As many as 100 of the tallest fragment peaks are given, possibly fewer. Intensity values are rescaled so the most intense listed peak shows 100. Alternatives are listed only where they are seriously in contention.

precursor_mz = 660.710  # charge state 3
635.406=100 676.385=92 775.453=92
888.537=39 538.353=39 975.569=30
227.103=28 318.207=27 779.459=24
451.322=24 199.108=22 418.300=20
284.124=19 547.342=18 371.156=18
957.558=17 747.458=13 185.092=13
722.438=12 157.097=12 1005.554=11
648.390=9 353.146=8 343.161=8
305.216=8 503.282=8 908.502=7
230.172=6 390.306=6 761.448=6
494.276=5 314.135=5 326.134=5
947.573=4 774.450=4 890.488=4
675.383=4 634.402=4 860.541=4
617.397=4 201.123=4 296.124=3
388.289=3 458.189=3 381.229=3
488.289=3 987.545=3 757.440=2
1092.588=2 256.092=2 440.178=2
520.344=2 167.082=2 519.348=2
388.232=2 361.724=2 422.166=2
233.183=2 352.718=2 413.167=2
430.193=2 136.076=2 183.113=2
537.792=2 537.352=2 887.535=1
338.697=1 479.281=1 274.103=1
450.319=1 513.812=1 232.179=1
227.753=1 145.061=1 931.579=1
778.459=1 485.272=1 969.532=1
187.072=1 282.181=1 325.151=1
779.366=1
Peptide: [+304.2071]-IEEVLSPEGSPSK[+304.2071] [confident]
Formula: C75[13C]14H148N16[15N]4O29; Explained intensity: 91%; Order not shown by the fragments: none
Matched peaks: 145.061 is internal GS; 157.097 is internal SP-CO; 167.082 is internal SP-H2O; 183.113 is internal LS-H2O; 185.092 is internal SP; 187.072 is internal EG; 199.108 is internal PE-CO; 201.123 is internal LS; 227.103 is internal PE; 256.092 is internal EGS-H2O; 274.103 is internal EGS; 284.124 is internal PEG; 296.124 is internal SPE-H2O; 305.216 is whole tag; 314.135 is internal SPE; 318.207 is y3²⁺; 352.718 is y4-H2O²⁺; 361.724 is y4²⁺; 371.156 is internal SPEG; 381.229 is y5-H2O²⁺; 390.306 is a1; 418.300 is b1; 451.322 is y1; 494.276 is y7-H2O²⁺; 503.282 is y7²⁺; 519.348 is a2; 520.344 is y2-H2O; 537.792 is y8-H2O²⁺; 538.353 is y2; 547.342 is b2; 617.397 is y3-H2O; 635.406 is y3; 648.390 is a3; 676.385 is b3; 722.438 is y4; 747.458 is a4; 757.440 is b4-H2O; 761.448 is y5-H2O; 775.453 is b4; 779.459 is y5; 860.541 is a5; 888.537 is b5; 890.488 is y6-H2O; 908.502 is y6; 947.573 is a6; 957.558 is b6-H2O; 975.569 is b6; 987.545 is y7-H2O; 1005.554 is y7; 1092.588 is y8

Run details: Sample origin: Homo sapiens. Experimental condition: material: cells. enzyme=trypsin. Peptides were fragmented with HCD.